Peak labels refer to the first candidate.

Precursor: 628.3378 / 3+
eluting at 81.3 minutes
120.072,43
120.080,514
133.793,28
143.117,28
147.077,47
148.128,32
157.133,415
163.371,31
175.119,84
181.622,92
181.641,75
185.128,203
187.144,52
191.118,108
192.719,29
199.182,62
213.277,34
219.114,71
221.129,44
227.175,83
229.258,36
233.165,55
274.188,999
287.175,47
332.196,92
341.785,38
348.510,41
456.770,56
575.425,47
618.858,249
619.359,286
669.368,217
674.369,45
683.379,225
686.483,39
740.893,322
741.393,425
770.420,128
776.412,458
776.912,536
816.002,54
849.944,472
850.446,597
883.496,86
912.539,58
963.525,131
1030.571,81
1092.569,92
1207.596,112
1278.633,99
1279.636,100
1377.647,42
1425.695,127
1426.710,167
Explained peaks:
- immonium F, 120.080
- a2, 157.133
- y1, 175.119
- b2, 185.128
- internal-FA-CO, 191.118
- internal-FA, 219.114
- y2, 274.188
- b3, 332.196
- y11^2, 618.858
- y11^2 13C, 619.359
- b13-H2O^2, 674.369
- b13^2, 683.379
- y13^2, 740.893
- y13^2 13C, 741.393
- y14^2, 776.412
- y14^2 13C, 776.912
- y15^2, 849.944
- y15^2 13C, 850.446
Top hit: ALFADEPVVVARPEDVR
Assignment confidence: 90%
PTMs: none
Molecular formula: C84H135N23O26
Monoisotopic mass: 1881.9949 Da
Error: -1.7 ppm
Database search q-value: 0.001

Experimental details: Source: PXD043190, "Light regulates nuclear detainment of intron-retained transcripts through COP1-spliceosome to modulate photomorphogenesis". Sample: Arabidopsis thaliana. The sample: genotype: DCS2 overexpression (YFP tag); treatment: immunoprecipitation bait DCS2 (YFP tag). Protease used: trypsin. Instrument: Orbitrap Fusion, HCD.